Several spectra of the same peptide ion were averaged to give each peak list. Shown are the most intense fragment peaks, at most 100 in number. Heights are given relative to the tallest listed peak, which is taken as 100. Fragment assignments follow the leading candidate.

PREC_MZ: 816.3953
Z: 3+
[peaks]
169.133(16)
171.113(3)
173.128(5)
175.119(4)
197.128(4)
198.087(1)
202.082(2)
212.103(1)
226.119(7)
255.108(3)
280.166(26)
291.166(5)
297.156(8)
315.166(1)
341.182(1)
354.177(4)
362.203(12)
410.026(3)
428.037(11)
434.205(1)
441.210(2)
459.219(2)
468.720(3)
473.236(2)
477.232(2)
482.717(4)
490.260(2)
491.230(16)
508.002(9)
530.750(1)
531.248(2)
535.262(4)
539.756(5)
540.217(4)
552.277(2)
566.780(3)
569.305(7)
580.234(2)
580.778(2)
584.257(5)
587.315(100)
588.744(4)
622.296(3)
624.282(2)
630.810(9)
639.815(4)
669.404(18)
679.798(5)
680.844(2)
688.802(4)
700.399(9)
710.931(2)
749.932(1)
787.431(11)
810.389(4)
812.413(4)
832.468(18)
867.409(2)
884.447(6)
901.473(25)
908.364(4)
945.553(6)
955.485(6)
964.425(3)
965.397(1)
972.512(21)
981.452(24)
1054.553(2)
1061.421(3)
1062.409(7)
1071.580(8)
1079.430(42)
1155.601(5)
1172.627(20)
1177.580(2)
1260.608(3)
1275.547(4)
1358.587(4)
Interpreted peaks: {"291.166": "y3 +GSK", "362.203": "y4 +A", "490.260": "y5 +Q", "587.315": "y6 +P", "700.399": "y7 +I", "787.431": "y8 +S", "901.473": "y9 +N", "972.512": "y10 +A", "1071.580": "y11 +V", "1172.627": "y12 +T", "908.364": "b7", "1079.430": "b9 +GN", "540.217": "b9++", "588.744": "b10++ +P", "1275.547": "b11 +V", "688.802": "b12++ +T", "473.236": "y5-NH3", "569.305": "y6-H2O", "884.447": "y9-NH3", "955.485": "y10-NH3", "1054.553": "y11-NH3", "1155.601": "y12-NH3", "198.087": "b2-H2O", "1061.421": "b9-H2O", "1062.409": "b9-NH3", "580.234": "b10-NH3++", "1358.587": "b12-H2O", "679.798": "b12-H2O++", "810.389": "precursor-H2O+++", "169.133": "internal-PV-CO", "171.113": "internal-VA", "197.128": "internal-PV", "202.082": "internal-NS", "212.103": "internal-NP", "226.119": "internal-PQ", "297.156": "internal-PQA", "315.166": "internal-NSI", "354.177": "internal-PQAG", "441.210": "internal-PQAGS"}
Best hit: SQTVH(+79.97)FQGNPVTVANSIPQAGSK, probability 0.98
Calculated mass: 2446.1642 Da; Cleavages seen: 13 of 22; From protein: Thiol peroxidase (tpx, P0A862); Protein's organism: Escherichia coli; Residues whose order the peaks leave open: S1-Q7, G8-N9, G21-K23

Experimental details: This sample is of Escherichia coli origin. Fragmentation was done with HCD.